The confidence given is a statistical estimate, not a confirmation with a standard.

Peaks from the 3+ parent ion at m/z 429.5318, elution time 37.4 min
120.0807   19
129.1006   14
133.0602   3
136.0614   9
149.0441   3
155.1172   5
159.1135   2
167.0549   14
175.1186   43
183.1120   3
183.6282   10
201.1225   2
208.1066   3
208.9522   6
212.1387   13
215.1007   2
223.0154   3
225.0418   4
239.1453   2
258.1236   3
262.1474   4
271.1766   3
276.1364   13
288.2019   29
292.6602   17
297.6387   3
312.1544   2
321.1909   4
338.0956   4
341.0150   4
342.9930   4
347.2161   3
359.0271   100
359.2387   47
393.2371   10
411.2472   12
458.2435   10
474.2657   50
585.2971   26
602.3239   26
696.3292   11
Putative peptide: M[Oxidation]KS[Phospho]LEQDALR (0.99)
PTMs: oxidation on M1 and phosphorylation on S3; Elemental formula: C49H88N15O21PS; Matched intensity: 52%; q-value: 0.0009; Protein's organism: Homo sapiens; Measured neutral mass: 1285.574 Da; Stretches of unproven order: M1-K2, S3-E5
Assigned peaks: 175.1186 [y1], 212.1387 [b2-CH4SO], 258.1236 [b2-H2O], 271.1766 [y2-NH3], 276.1364 [b2], 288.2019 [y2], 292.6602 [y5-H2O 2+], 359.2387 [y3], 458.2435 [b4-H3PO4], 474.2657 [y4], 585.2971 [y5-NH3], 602.3239 [y5]

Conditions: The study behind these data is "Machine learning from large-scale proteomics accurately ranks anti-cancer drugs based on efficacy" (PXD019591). Sampled organism(s): Homo sapiens. Experimental condition: material: cancer cell line. Digest: trypsin. Spectra were acquired on Q Exactive Plus.